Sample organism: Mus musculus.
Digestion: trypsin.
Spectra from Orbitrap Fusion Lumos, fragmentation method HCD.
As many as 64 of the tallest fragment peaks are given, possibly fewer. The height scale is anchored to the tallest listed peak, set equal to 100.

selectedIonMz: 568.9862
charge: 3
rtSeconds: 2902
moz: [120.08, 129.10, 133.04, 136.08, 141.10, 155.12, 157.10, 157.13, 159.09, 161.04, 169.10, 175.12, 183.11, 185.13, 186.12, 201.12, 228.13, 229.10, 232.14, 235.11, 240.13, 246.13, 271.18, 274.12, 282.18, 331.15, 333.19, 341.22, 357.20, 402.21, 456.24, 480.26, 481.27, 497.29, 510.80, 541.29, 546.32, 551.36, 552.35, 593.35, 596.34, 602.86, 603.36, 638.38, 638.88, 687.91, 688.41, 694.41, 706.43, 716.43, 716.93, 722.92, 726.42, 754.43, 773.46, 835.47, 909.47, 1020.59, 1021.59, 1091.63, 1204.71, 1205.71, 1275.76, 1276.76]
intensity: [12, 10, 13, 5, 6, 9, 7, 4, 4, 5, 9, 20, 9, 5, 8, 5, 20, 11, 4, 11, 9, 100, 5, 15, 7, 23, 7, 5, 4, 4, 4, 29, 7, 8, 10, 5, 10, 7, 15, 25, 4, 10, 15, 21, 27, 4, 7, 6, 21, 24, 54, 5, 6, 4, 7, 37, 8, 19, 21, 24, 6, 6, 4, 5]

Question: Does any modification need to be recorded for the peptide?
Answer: Yes. The peptide carries the following: carbamidomethylation on C1 and carbamidomethylation on K8.

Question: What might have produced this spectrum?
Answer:
1) C(cam)LGVALAK(cam)ELIFTGR 0.90

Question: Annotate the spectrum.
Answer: 120.08 imm(F) | 129.10 internal GV-CO | 133.04 a1 | 157.10 internal GV | 157.13 internal AL-CO | 175.12 y1 | 185.13 internal AL | 228.13 internal GVA | 232.14 y2 | 246.13 a2 | 274.12 b2 | 331.15 b3 | 333.19 y3 | 341.22 internal LGVA | 480.26 y4 | 510.80 y8++ | 546.32 y9++ | 593.35 y5 | 602.86 y10++ | 603.36 y10++ isotope | 638.38 y11++ | 638.88 y11++ isotope | 687.91 y12++ | 688.41 y6-H2O | 706.43 y6 | 716.43 y13++ | 835.47 y7 | 1020.59 y8 | 1021.59 y8 isotope | 1091.63 y9 | 1204.71 y10 | 1205.71 y10 isotope | 1275.76 y11 | 1276.76 y11 isotope